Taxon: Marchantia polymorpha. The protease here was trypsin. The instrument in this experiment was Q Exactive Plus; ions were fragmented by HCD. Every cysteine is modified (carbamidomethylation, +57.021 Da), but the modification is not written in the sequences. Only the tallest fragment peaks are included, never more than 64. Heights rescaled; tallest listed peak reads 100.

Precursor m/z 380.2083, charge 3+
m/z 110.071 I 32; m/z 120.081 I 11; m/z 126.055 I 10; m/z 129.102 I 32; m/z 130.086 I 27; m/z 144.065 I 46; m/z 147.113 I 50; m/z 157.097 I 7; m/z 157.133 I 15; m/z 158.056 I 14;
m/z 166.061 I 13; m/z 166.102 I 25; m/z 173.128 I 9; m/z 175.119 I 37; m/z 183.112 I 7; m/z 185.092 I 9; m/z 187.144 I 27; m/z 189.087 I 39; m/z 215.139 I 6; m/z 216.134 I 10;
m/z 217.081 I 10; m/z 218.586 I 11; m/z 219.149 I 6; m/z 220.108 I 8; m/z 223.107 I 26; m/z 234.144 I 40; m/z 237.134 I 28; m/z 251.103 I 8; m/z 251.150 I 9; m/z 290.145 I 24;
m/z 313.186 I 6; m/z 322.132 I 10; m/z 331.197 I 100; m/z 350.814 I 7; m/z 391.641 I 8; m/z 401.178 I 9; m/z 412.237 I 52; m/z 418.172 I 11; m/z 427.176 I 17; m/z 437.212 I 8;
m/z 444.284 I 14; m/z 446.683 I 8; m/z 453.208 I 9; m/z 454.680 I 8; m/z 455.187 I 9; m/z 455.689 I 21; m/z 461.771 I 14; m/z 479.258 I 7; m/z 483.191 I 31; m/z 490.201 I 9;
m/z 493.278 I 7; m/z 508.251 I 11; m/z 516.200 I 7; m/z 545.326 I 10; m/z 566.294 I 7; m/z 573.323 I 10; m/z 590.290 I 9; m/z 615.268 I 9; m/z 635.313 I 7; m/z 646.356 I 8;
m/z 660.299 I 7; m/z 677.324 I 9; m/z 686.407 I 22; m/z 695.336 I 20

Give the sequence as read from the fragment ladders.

Precursor m/z = 380.2083, charge = 3+, neutral mass = 1137.603 Da.

The y series goes from the C-terminus, and its starting value is water plus a proton (19.018):
y1 147.113: +128.095 = K
y2 234.144: +87.031 = S
y3 331.197: +97.053 = P
y4 444.284: +113.087 = L/I
y5 573.323: +129.039 = E
y6 686.407: +113.084 = L/I
How far from the last y ion to MH+? 452.20 = a gap of unknown composition

b fragments, read from the N-terminus, starting with one proton (1.007):
b2 217.081: +216.074 = a gap that may be D + T, or E + S (this step gives no order)
b4 453.208: +236.127 = a gap that may be H + V (this step gives no order)
b5 566.294: +113.086 = L/I
b6 695.336: +129.042 = E

Putting the steps together: <216.074><236.127>LELPSK. This is not a full sequence. Read L as L or I.

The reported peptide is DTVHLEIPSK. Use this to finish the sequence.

The gap of 216.074 is DT, calculated 216.075.
The gap of 236.127 is VH, calculated 236.127.
The peptide's calculated mass is 1137.603 Da.

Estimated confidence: 99%
Peak identities: 110.07: immonium H | 129.10: y1-H2O | 130.09: y1-NH3 | 147.11: y1 | 157.10: y3-H2O++ | 166.10: y3++ | 185.09: int PS | 189.09: a2 | 216.13: y2-H2O | 217.08: b2 | 234.14: y2 | 237.13: int VH | 251.15: int HL | 313.19: y3-H2O | 331.20: y3 | 412.24: y7++ | 444.28: y4 | 453.21: b4 | 461.77: y8++ | 479.26: int VHLE | 493.28: int HLEI | 566.29: b5 | 573.32: y5 | 677.32: b6-H2O | 686.41: y6 | 695.34: b6